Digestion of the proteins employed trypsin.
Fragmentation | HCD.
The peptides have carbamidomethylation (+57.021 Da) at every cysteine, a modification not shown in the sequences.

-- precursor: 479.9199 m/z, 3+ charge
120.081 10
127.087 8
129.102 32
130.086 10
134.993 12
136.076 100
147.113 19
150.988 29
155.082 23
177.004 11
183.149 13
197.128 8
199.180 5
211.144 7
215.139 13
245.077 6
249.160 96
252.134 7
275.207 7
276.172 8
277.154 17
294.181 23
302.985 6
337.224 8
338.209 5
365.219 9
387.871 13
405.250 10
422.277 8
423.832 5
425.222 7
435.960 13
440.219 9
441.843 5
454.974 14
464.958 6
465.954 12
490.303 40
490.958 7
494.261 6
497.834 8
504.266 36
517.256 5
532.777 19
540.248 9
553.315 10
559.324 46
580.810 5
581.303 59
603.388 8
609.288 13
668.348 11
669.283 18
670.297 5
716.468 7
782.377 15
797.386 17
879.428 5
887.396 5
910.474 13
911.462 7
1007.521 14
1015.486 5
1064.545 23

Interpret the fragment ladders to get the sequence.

The uncharged mass of the precursor at m/z 479.9199 (3+) is 1436.738 Da.

The y ions, taken from the C-terminus, build up from water plus a proton (19.018):
y1 147.113: +128.095 = K
y2 275.207: +128.094 = K
y3 422.277: +147.070 = F
y4 553.315: +131.038 = M
y5 668.348: +115.033 = D
y6 797.386: +129.038 = a gap consistent with E
y7 910.474: +113.088 = L/I
y8 1007.521: +97.047 = P
y9 1064.545: +57.024 = G
What remains between the final y ion and the whole peptide (MH+)? 373.20 = a gap (residues unknown)

What the steps support is (373.20 Da)GPL(129.038 Da)DMFKK; they leave the rest open. Any L could be I.

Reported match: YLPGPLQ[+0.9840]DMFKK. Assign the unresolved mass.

YLP weighs 373.200, for the gap of 373.20.
Q[+0.9840] weighs 129.043, for the gap of 129.038.
Its calculated mass is 1436.737 Da, and the precursor gives 1436.738.

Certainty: very strong
Peak identities:
- 120.081: immonium F
- 127.087: internal-PG-CO
- 129.102: y(1)-H2O
- 130.086: y(1)-NH3
- 136.076: immonium Y
- 147.113: y(1)
- 155.082: internal-PG
- 183.149: internal-LP-CO
- 211.144: internal-LP
- 245.077: internal-Q[+0.9840]D
- 249.160: a(2)
- 252.134: internal-PGP
- 275.207: y(2)
- 276.172: internal-FK
- 277.154: b(2)
- 365.219: internal-LPGP
- 387.871: y(10)³⁺
- 405.250: y(3)-NH3
- 422.277: y(3)
- 494.261: internal-PGPLQ[+0.9840]
- 504.266: y(8)²⁺
- 532.777: y(9)²⁺
- 553.315: y(4)
- 581.303: y(10)²⁺
- 609.288: internal-PGPLQ[+0.9840]D
- 668.348: y(5)
- 797.386: y(6)
- 910.474: y(7)
- 1007.521: y(8)
- 1064.545: y(9)